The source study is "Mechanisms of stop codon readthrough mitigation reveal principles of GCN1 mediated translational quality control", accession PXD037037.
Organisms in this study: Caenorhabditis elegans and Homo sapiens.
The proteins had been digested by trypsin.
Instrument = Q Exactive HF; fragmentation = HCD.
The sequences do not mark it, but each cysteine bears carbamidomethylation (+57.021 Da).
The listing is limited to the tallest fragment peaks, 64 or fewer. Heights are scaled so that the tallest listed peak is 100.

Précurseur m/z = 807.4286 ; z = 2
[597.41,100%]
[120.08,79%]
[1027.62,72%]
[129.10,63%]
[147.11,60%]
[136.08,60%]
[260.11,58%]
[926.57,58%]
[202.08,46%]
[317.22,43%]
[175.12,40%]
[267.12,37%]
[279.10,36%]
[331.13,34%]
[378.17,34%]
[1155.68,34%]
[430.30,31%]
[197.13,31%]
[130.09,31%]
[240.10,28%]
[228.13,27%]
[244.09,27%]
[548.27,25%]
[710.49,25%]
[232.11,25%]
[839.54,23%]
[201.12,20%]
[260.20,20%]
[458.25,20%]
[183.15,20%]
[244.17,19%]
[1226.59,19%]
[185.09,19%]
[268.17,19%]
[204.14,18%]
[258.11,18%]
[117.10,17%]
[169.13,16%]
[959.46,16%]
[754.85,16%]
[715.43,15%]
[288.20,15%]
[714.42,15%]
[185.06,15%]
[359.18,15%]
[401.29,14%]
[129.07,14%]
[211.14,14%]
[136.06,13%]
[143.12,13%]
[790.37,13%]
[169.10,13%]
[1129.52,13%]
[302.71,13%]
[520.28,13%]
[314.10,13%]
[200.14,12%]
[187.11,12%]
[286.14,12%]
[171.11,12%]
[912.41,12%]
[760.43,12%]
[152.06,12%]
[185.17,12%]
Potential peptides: {"SNEQQTSEIPVIIR": "very strong"}
Chemical formula: C68H116N20O25
Theoretical neutral mass: 1612.8420 Da
Mass error: +0.4 ppm
Intensity explained: 29%
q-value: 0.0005
Protein match: LisH domain-containing protein (CELE_F46B6.5, H2L2B2)
Protein positions: 577-590
Protein's organism: Caenorhabditis elegans
Order taken from the database: S1-N2, P10-V11
Peak annotations:
  175.12 y1 +R
  288.20 y2 +I
  401.29 y3 +I
  597.41 y5 +PV
  710.49 y6 +I
  839.54 y7 +E
  926.57 y8 +S
  1027.62 y9 +T
  1155.68 y10 +Q
  202.08 b2 +SN
  331.13 b3 +E
  185.06 b2-NH3
  314.10 b3-NH3